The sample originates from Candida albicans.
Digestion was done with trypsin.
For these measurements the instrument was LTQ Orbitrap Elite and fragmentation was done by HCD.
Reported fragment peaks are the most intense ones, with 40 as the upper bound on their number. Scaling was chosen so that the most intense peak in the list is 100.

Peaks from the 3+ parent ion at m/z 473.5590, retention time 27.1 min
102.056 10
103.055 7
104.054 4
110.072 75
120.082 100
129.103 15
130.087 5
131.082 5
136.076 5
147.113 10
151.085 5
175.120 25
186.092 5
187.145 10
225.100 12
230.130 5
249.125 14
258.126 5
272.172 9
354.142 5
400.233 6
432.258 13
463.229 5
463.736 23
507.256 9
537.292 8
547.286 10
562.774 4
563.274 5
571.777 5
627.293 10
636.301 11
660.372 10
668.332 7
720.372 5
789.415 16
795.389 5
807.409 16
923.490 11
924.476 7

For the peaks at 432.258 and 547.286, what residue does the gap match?
Taking the difference yields 115.028, in agreement with aspartate (D), residue mass 115.027.

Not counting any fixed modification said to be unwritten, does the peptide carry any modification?
No reportable modification.

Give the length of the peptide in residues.
It has 11 residues.

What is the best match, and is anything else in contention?
FEESHEIDKER (99%)

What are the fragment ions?
y_1	175.120
y_3	432.258
y_4	547.286
y_5	660.372
y_6	789.415
y_7^2	463.736
y_8^2	507.256
y_9^2	571.777
y_10^2	636.301
y_9-H2O^2	562.774
y_10-H2O^2	627.293
a_2	249.125
internal SH	225.100
internal ESH	354.142
imm(E)	102.056
imm(H)	110.072
imm(F)	120.082
y_9-H2O^2 iso1	563.274

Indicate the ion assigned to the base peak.
Ion imm(F) is the peak at m/z 120.082: the immonium ion of phenylalanine.

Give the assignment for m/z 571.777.
The peak at m/z 571.777 belongs to y_9^2, i.e. the last 9 residues (ESHEIDKER), charge 2+.